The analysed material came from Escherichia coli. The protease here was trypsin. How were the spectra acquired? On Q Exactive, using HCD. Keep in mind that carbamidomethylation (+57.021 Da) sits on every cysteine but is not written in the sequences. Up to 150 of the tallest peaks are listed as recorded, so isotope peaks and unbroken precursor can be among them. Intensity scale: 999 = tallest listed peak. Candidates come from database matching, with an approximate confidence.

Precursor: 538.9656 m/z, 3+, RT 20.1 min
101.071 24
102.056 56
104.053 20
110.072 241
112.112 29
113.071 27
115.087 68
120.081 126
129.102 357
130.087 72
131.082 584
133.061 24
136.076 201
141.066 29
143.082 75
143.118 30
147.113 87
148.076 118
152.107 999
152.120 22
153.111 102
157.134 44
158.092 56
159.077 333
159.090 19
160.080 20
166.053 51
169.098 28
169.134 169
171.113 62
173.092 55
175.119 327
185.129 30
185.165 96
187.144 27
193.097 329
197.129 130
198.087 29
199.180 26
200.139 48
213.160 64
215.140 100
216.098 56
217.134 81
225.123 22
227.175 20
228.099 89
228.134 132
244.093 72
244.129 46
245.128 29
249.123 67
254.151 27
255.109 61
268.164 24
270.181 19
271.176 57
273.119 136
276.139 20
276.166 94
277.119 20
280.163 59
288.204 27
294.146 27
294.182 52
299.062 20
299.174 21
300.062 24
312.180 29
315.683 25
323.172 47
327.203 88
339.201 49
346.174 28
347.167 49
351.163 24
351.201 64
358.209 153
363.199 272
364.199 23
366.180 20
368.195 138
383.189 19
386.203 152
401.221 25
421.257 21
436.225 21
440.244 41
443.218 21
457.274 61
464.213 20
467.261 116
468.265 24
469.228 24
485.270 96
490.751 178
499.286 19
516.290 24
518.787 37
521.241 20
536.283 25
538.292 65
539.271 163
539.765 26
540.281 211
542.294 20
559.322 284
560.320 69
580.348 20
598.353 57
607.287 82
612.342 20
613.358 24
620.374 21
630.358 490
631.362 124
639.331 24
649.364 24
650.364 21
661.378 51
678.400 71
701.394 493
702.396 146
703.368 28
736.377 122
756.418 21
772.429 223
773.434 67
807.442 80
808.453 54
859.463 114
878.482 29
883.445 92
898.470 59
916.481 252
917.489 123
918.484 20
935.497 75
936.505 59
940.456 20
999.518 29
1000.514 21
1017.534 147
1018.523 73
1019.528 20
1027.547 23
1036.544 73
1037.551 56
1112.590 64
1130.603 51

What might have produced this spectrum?
SAGGIVLTGSAAAK(cr)STR
ID confidence: secure

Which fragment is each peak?
115.087 -> internal AA-28, 131.082 -> a2, 141.066 -> b2-18, 143.082 -> internal AA, 143.118 -> internal GI-28, 158.092 -> y1-17, 159.077 -> b2, 160.080 -> b2+i, 171.113 -> internal GI, 175.119 -> y1, 185.165 -> internal IV-28, 187.144 -> internal LT-28, 197.129 -> internal LT-18, 198.087 -> b3-18, 213.160 -> internal IV, 215.140 -> internal LT, 216.098 -> b3, 228.134 -> internal GGI, 255.109 -> b4-18, 268.164 -> internal AK(cr), 270.181 -> internal GIV, 273.119 -> b4, 276.166 -> y2, 280.163 -> y4^2, 299.174 -> internal AGGI, 315.683 -> y5^2, 327.203 -> internal GGIV, 339.201 -> internal AAK(cr), 346.174 -> y3-17, 351.201 -> y6^2, 358.209 -> a5, 363.199 -> y3, 364.199 -> y3+i, 368.195 -> b5-18, 386.203 -> b5, 457.274 -> a6, 467.261 -> b6-18, 468.265 -> b6-18+i, 485.270 -> b6, 542.294 -> y4-17, 559.322 -> y4, 580.348 -> b7-18, 598.353 -> b7, 612.342 -> y5-18, 630.358 -> y5, 631.362 -> y5+i, 701.394 -> y6, 702.396 -> y6+i, 756.418 -> b9, 772.429 -> y7, 773.434 -> y7+i, 859.463 -> y8, 898.470 -> y9-18, 916.481 -> y9, 917.489 -> y9+i, 999.518 -> y10-18, 1000.514 -> y10-18+i, 1017.534 -> y10, 1112.590 -> y11-18, 1130.603 -> y11